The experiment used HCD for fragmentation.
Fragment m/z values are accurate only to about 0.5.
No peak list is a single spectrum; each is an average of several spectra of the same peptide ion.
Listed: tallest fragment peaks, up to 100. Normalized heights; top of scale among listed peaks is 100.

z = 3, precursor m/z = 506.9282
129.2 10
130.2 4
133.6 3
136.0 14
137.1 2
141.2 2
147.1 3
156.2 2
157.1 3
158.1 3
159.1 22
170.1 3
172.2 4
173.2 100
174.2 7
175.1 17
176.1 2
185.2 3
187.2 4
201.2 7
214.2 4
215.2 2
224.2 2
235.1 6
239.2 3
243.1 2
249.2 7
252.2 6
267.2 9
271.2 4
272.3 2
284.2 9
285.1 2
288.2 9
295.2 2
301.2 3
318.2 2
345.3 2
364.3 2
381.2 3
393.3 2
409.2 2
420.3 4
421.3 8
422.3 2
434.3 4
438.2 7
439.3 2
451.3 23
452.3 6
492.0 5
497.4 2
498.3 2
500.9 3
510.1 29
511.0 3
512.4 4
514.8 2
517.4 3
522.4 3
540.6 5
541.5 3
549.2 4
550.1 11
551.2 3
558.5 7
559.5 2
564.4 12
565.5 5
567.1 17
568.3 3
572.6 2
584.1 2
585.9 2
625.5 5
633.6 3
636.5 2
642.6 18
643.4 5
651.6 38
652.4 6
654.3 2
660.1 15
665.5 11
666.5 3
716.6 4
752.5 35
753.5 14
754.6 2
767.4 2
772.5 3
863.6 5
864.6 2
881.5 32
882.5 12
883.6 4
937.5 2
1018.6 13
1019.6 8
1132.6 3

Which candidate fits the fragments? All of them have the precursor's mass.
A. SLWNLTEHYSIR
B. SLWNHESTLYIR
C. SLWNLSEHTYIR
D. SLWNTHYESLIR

Which one? B, SLWNHESTLYIR.

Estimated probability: 99%
Ions assigned:
173.2	a2
752.5	y6
881.5	y7
510.1	y8^2
451.3	y3
159.1	Imm-W
175.1	y1
567.1	y9^2
660.1	y10^2
753.5	y6 isotope
1018.6	y8
882.5	y7 isotope
564.4	y4
665.5	y5
288.2	y2
1019.6	y8 isotope
201.2	b2
452.3	y3 isotope
565.5	y4 isotope
271.2	y2-17
716.6	y11^2
158.1	y1-17
666.5	y5 isotope
1132.6	y9
767.4	b6
937.5	b8-18